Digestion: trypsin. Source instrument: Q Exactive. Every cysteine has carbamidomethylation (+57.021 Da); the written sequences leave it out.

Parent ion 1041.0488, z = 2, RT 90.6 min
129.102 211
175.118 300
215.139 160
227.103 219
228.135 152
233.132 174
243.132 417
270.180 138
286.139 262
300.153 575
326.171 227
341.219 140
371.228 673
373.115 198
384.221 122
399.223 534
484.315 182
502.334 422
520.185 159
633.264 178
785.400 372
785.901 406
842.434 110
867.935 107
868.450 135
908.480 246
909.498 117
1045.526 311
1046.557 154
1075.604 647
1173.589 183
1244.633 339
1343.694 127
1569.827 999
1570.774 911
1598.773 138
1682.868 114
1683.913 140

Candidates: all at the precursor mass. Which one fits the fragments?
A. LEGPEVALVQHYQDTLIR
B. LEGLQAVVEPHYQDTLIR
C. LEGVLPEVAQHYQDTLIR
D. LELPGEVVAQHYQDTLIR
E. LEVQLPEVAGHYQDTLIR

Answer: C, LEGVLPEVAQHYQDTLIR. Matching the b and y ions to the spectrum gives 7 for A, 6 for B, 13 for C, 8 for D and 6 for E.

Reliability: 0.99
Fragment matches: 1569.827 -> y(13)+ | 371.228 -> a(4)+ | 300.153 -> b(3)+ | 399.223 -> b(4)+ | 502.334 -> y(4)+ | 243.132 -> b(2)+ | 785.901 -> y(13)++ 13C | 785.400 -> y(13)++ | 1244.633 -> y(10)+ | 1045.526 -> y(8)+ | 175.118 -> y(1)+ | 286.139 -> internal-EGV | 908.480 -> y(7)+ | 326.171 -> internal-PEV | 227.103 -> internal-PE | 1173.589 -> y(9)+ | 484.315 -> y(4)-H2O+ | 215.139 -> a(2)+ | 270.180 -> internal-GVL | 1343.694 -> y(11)+ | 1682.868 -> y(14)+